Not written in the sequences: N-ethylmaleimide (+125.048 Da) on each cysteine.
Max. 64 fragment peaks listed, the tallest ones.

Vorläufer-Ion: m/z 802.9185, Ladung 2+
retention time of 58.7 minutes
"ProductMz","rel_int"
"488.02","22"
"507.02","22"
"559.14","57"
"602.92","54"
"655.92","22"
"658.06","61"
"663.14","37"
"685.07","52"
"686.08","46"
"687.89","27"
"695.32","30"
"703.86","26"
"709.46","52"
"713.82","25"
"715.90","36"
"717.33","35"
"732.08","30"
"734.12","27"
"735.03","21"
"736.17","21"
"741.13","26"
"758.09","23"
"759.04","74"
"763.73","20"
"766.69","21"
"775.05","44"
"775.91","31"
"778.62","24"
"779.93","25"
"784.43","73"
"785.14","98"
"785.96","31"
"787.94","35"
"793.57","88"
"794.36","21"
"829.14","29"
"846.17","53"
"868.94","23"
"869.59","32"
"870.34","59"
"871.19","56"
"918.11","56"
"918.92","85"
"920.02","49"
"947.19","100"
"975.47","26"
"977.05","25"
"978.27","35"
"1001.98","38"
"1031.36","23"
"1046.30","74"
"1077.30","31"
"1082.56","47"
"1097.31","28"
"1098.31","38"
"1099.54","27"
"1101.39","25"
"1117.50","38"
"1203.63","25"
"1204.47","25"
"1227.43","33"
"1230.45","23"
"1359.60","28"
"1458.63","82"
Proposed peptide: GAFVLAVTNEGNGEVK [99%]
PTMs: none; Formula: C70H113N19O24; Cleavages seen: 8 of 15; Order taken from the database: G1-L5, G11-E14
Peak identities: 488.02: b5, 559.14: b6, 602.92: y6, 658.06: b7, 732.08: y7, 741.13: b8-H2O, 759.04: b8, 793.57: parent-H2O++, 829.14: y8-NH3, 846.17: y8, 947.19: y9, 1031.36: a11, 1046.30: y10, 1117.50: y11, 1230.45: y12 or b13, 1359.60: b14, 1458.63: b15

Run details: Peptides were generated by digestion with trypsin. How were the spectra acquired? On Orbitrap Fusion Lumos, using CID. The fragment scans are low resolution (about ±0.5 m/z).